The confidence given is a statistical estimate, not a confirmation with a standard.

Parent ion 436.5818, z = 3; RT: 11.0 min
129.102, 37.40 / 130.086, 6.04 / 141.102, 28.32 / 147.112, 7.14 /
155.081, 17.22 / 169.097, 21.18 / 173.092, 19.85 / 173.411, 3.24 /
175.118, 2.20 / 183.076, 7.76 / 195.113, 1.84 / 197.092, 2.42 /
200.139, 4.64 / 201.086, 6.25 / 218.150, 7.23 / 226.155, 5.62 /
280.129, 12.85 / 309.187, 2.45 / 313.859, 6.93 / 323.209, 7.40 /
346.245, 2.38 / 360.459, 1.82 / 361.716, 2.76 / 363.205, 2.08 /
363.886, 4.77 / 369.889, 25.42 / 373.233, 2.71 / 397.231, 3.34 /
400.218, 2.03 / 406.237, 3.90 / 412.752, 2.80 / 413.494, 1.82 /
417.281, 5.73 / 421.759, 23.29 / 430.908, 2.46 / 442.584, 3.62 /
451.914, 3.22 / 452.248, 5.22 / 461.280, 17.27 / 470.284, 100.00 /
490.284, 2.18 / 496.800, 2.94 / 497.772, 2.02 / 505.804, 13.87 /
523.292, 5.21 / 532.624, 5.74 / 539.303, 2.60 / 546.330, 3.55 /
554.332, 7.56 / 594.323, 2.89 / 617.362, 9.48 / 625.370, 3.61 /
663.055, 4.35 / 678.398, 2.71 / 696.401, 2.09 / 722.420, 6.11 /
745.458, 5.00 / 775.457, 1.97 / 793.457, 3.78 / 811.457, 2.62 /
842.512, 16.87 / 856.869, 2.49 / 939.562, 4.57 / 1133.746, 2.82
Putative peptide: EAPAPPKAEAKAK, probability 99%
Modified residues: none
Elemental formula: C58H98N16O18
Precursor error: -0.7 ppm
Protein match: Large ribosomal subunit protein uL23 (RPL23A, P62750)
Residues: 8-20
Measured neutral mass: 1306.724 Da
Annotation:
- y1-H2O, 129.102
- y1-NH3, 130.086
- int. AP-CO, 141.102
- y1, 147.112
- int. AP, 169.097
- a2, 173.092
- b2-H2O, 183.076
- int. PP, 195.113
- y2-H2O, 200.139
- b2, 201.086
- y2, 218.150
- int. PK, 226.155
- b3-H2O, 280.129
- y6++, 309.187
- int. PPK, 323.209
- y3, 346.245
- int. PAPP, 363.205
- y11+++, 369.889
- y7++, 373.233
- int. KAEA, 400.218
- y8-H2O++, 412.752
- y4, 417.281
- y8++, 421.759
- precursor-NH3+++, 430.908
- y9-H2O++, 461.280
- y9++, 470.284
- y10-H2O++, 496.800
- y10++, 505.804
- int. PPKAE, 523.292
- y5, 546.330
- y11++, 554.332
- int. PPKAEA, 594.323
- y6, 617.362
- int. PKAEAK, 625.370
- y7, 745.458
- y8, 842.512
- y9, 939.562

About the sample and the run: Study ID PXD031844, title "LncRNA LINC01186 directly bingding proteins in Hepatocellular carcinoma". Sample origin: Homo sapiens. The digestion used trypsin. Precursors were fragmented using HCD; instrument: Orbitrap Fusion.